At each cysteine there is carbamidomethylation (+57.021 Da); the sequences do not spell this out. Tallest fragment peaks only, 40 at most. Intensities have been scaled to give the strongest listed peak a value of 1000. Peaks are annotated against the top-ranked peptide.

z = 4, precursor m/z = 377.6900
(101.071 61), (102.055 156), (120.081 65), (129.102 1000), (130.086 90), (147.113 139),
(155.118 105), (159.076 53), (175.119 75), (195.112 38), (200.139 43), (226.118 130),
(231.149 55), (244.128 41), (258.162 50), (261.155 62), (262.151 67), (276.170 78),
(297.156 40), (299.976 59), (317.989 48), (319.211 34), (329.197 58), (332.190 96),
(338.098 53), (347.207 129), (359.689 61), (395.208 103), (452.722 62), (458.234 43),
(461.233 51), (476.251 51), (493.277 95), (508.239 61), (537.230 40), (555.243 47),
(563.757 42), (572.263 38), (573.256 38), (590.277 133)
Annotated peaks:
- y1 +K, 147.113
- y2 +N, 261.155
- y3 +A, 332.190
- y4 +E, 461.233
- y5 +E, 590.277
- y6^2+ +K, 359.689
- y7^2+ +A, 395.208
- y8^2+ +D, 452.722
- b2 +KF, 276.170
- b3 +A, 347.207
- b4 +E, 476.251
- y1-H2O, 129.102
- y1-NH3, 130.086
- y2-NH3, 244.128
- y5-H2O, 572.263
- y5-NH3, 573.256
- y9-NH3^2+, 508.239
- b2-H2O, 258.162
- b3-H2O, 329.197
- a3, 319.211
- internal-AK, 200.139
- immonium Q, 101.071
- immonium E, 102.055
- immonium F, 120.081
Top candidate: KFAEQDAKEEANK - 0.99
Molecular formula: C64H102N18O24
Theoretical neutral mass: 1506.7314 Da
Mass error: -0.4 ppm
Intensity explained: 73%
Species: Homo sapiens
Order not shown by the fragments: K1-F2

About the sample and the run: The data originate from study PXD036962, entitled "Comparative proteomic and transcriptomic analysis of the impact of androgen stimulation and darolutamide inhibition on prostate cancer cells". Origin (species): Homo sapiens. Conditions of this sample: strain: VCaP; material: prostate cancer cell line. Protein cleavage by trypsin. The instrument in this experiment was Q Exactive Plus; ions were fragmented by HCD.